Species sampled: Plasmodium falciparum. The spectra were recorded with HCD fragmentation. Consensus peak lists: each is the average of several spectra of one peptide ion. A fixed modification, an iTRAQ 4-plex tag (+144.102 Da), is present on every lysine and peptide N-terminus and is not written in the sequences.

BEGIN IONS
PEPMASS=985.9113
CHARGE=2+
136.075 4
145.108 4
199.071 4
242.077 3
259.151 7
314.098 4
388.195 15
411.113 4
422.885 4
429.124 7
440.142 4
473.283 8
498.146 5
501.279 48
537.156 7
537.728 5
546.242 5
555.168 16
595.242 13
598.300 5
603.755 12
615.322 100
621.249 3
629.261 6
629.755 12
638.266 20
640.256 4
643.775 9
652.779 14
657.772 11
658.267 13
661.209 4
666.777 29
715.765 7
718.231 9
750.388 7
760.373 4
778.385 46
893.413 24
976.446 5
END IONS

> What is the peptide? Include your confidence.
1) NELNYDT[Phospho]DDS[Phospho]GLVVL	99%

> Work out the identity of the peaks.
259.151 = b1 | 388.195 = b2 | 501.279 = b3 | 615.322 = b4 | 778.385 = b5 | 893.413 = b6 | 598.300 = b4-17 | 760.373 = b5-18 | 976.446 = b7-98 | 473.283 = a3 | 750.388 = a5 | 136.075 = immonium Y | 145.108 = cleaved tag

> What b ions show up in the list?
b1, b2, b3, b4, b5 and b6.

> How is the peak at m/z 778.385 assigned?
What appears at m/z 778.385 is b5, namely the first 5 residues (NELNY), charge 1+.